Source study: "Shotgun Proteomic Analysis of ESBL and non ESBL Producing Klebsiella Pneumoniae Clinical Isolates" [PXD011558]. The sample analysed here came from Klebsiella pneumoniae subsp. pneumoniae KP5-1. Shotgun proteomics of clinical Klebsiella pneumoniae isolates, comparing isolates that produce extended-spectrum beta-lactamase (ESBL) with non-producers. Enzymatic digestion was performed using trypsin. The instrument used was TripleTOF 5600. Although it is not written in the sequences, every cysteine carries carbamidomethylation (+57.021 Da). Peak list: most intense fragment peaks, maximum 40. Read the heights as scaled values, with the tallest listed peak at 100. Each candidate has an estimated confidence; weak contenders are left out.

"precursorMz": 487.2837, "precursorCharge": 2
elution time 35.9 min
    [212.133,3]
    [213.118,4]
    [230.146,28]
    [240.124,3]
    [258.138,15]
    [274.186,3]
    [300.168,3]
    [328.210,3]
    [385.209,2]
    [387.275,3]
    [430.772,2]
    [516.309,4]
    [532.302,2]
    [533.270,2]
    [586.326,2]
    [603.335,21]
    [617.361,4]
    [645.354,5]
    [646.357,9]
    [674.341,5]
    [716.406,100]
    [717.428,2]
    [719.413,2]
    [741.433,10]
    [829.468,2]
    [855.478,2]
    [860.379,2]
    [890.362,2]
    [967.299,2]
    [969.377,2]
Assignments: y6 at 716.41, a2 at 230.15, y5 at 603.34, b2 at 258.14, y4 at 516.31, y2 at 274.19, b2-H2O at 240.12, y3 at 387.28, y5-NH3 at 586.33
Match: EKLSELVR (prob. 99%)
Modified residues: none
Chemical formula: C42H76N12O14
Calculated mass: 972.5604 Da
Mass error: -7.7 ppm
Share of listed intensity explained: 73%
Backbone bonds with an ion: 5 of 7
Source protein: Universal stress protein G (uspG_3, A0A2X1QNW0)
Residues: 57-64
Neutral mass: 972.553 Da